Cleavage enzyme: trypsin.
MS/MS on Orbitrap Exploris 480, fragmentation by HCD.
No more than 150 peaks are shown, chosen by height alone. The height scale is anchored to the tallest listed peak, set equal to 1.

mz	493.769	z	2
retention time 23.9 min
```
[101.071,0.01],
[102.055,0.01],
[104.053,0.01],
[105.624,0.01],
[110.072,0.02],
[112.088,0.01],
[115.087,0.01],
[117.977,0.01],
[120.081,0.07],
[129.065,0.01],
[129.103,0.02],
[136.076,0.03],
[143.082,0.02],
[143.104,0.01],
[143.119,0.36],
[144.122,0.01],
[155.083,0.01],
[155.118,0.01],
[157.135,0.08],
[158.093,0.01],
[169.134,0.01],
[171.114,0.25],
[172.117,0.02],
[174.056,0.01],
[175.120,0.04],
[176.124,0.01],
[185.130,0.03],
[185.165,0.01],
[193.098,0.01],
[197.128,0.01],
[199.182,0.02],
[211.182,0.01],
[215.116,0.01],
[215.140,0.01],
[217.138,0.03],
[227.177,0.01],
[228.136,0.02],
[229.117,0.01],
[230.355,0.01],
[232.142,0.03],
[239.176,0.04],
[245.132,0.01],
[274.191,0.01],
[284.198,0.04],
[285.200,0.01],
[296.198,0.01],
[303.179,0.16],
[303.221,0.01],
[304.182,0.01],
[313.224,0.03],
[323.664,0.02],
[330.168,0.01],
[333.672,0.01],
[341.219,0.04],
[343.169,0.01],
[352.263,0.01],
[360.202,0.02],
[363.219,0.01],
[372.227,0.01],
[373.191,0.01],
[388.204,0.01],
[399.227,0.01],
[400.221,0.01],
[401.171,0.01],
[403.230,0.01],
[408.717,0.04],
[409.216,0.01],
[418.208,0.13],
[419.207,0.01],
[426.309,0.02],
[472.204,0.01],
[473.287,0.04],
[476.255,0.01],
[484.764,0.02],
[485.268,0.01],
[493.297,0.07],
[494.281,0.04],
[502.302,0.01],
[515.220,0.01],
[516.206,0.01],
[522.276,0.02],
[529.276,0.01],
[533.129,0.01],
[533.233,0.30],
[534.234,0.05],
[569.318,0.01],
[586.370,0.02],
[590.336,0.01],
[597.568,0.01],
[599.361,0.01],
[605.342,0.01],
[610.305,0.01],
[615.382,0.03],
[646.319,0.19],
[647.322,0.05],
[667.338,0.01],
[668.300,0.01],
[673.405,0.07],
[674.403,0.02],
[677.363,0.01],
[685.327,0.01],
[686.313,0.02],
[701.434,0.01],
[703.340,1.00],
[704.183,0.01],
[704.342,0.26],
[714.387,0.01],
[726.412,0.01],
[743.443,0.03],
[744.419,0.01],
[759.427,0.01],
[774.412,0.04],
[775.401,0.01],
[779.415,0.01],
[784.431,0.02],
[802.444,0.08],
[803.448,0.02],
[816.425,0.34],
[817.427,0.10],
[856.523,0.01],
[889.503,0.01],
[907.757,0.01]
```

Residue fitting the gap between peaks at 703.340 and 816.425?
Between the peaks lies a gap of 113.085, matching leucine or isoleucine (L/I), for which the residue mass is 113.084.

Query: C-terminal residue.
Arginine (R)

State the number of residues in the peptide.
Number of residues: 10.

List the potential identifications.
GLLGLDDAGR
Estimated probability: 99%

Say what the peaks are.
{"703.340": "y7", "143.119": "a2", "816.425": "y8", "533.233": "y5", "704.342": "y7 isotope", "171.114": "b2", "646.319": "y6", "303.179": "y3", "418.208": "y4", "817.427": "y8 isotope", "647.322": "y6 isotope", "534.234": "y5 isotope", "284.198": "b3", "341.219": "b4", "175.120": "y1", "408.717": "y8^2", "232.142": "y2", "313.224": "a4", "323.664": "y6^2", "484.764": "precursor-H2O^2", "686.313": "y7-NH3", "172.117": "b2 isotope", "199.182": "internal-LL-CO", "685.327": "y7-H2O", "399.227": "internal-LGLD", "144.122": "a2 isotope", "158.093": "y1-NH3", "485.268": "precursor-H2O^2 isotope", "101.071": "internal-AG-CO", "215.116": "y2-NH3", "112.088": "imm. R-NH3", "401.171": "internal-GLDD", "304.182": "y3 isotope", "409.216": "y8^2 isotope", "285.200": "b3 isotope", "129.065": "internal-AG", "516.206": "y5-NH3", "343.169": "y7-H2O^2", "176.124": "y1 isotope", "229.117": "internal-LD", "515.220": "y5-H2O", "227.177": "internal-LL"}
Probably mixed in: ALESLLQGR (2+, m/z 493.79): b2 185.130, y3 360.202, y4 473.287, y5 586.370, y6 673.405, y7 802.444